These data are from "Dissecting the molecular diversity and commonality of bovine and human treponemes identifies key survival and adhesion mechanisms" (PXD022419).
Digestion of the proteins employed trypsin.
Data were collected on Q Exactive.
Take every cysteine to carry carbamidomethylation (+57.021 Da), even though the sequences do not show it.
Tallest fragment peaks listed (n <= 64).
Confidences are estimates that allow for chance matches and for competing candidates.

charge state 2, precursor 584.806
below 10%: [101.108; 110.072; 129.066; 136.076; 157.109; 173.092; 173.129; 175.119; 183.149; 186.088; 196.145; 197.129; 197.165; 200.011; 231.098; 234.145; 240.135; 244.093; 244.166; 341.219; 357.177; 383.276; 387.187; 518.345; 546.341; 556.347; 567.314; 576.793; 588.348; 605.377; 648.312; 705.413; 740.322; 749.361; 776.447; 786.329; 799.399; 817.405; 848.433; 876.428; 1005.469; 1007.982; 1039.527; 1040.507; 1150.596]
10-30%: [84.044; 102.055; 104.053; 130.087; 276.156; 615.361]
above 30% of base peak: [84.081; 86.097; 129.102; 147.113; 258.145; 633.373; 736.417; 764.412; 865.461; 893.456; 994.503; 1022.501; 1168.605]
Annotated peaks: y1 147.11, y2 276.16, y6 786.33, b3 383.28, b4 546.34, b5 633.37, b6 764.41, b7 893.46, b8 1022.50, y1-18 129.10, y1-17 130.09, y2-18 258.15, y3-18 387.19, b5-18 615.36, b7-17 876.43, b8-17 1005.47, a4 518.35, a5 605.38, a6 736.42, a7 865.46, a8 994.50, parent 1168.61, immonium E-18 84.04, immonium K-17 84.08, immonium L/I 86.10, immonium K 101.11, immonium E 102.06, immonium M 104.05, immonium Y 136.08
Candidate peptides:
#1 RILYSMEEK [0.99]
PTMs: none; Chemical formula: C51H85N13O16S; Calculated mass: 1167.5958 Da; Bond coverage: 6 of 8; Precursor neutral mass: 1167.597 Da; Residues the ladder does not order: R1-L3